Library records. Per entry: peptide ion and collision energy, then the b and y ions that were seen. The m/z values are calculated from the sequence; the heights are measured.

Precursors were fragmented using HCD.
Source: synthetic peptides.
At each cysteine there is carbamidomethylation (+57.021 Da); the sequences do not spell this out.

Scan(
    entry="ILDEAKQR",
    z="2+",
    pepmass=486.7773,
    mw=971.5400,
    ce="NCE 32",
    mz_array=[175.1190,227.1754,303.1775,316.1797,342.2024,373.6932,430.2352,431.2725,502.3096,631.3522,746.3792,859.4632],
    intensity_array=[400,110,70,60,60,270,580,100,200,220,1000,230],
    annotation=["y1","b2","y2","y5^2+","b3","y6^2+","y7^2+","y3","y4","y5","y6","y7"]
)

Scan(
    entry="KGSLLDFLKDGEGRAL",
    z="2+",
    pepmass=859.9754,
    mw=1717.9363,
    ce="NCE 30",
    mz_array=[132.1019,186.1237,273.1557,359.2401,386.2398,416.2616,499.3239,545.3042,553.3036,602.3256,610.8171,614.3508,667.3591,717.3526,723.9012,758.9095,761.4192,767.4172,794.4281,795.9279,845.4476,874.5033,958.5316,1002.5983,1105.6000,1117.6252,1220.6270,1303.6892,1333.7111,1446.7952],
    intensity_array=[80,60,70,40,170,350,260,30,20,1000,40,500,60,430,40,140,140,160,90,310,460,170,280,100,430,270,400,50,180,30],
    annotation=["y1","b2","b3","y3","b4","y4","b5","y5","y10^2+","y6","y11^2+","b6","y12^2+","y7","y13^2+","b14^2+","b7","y14^2+","b15^2+","y15^2+","y8","b8","y9","b9","y10","b10","y11","b12","y12","y13"]
)

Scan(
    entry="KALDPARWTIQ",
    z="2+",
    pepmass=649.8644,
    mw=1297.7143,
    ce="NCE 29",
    mz_array=[147.0764,200.1394,260.1605,313.2234,428.2504,436.2429,520.2878,576.8298,752.4413,871.4785,986.5054,1039.5684,1099.5895,1152.6523,1170.6266],
    intensity_array=[273,114,91,114,659,45,136,295,23,1000,182,45,205,91,205],
    annotation=["y1","b2","y2","b3","b4","y7^2+","b9^2+","b10^2+","b7","y7","y8","b9","y9","b10","y10"]
)